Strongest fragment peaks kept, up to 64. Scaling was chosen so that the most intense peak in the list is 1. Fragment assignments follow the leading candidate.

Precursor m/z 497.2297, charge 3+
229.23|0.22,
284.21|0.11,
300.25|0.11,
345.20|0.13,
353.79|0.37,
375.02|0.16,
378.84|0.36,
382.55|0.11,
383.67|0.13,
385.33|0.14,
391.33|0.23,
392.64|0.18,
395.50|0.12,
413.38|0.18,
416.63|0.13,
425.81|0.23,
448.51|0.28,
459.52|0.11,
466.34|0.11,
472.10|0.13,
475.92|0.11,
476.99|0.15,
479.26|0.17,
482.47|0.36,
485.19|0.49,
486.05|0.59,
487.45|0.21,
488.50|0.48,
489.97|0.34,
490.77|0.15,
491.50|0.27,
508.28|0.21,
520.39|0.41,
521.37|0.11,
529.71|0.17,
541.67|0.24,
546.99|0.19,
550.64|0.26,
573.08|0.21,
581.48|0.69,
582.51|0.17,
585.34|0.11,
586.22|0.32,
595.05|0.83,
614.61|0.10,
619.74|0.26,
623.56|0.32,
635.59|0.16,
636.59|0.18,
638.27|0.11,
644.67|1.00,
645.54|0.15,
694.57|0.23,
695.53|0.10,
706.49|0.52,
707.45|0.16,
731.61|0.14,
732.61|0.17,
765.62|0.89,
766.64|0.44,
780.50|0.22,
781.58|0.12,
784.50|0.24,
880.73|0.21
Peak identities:
  644.67 y10++
  595.05 y9++
  486.05 b8++
  706.49 y5
  520.39 y4
  491.50 prec-H2O+++
  550.64 b9++
  784.50 b7
  391.33 y3
  529.71 y8++
  707.45 y5 iso1
  521.37 y4 iso1
  284.21 b3-H2O
Rank 1: DSVMHTLWESER
How sure: 99%
Could also be: none
Calculated monoisotopic mass: 1488.6667 Da; Bond coverage: 6 of 11; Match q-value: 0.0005; Source protein: Probable glutamyl endopeptidase, chloroplastic (SELMODRAFT_135368, D8TA80); Residues the ladder does not order: D1-S2, H5-L7, S10-R12

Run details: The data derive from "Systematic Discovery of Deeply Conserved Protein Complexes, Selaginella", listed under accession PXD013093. Taxonomy: Selaginella moellendorffii. Experimental condition: run type: fraction series; material: green tissue; extract: native protein extract, size exclusion chromatography; fraction: SEC fraction 23. Digestion protease: trypsin. Spectra were acquired on Orbitrap Fusion Lumos. Fragment m/z values are accurate only to about 0.5.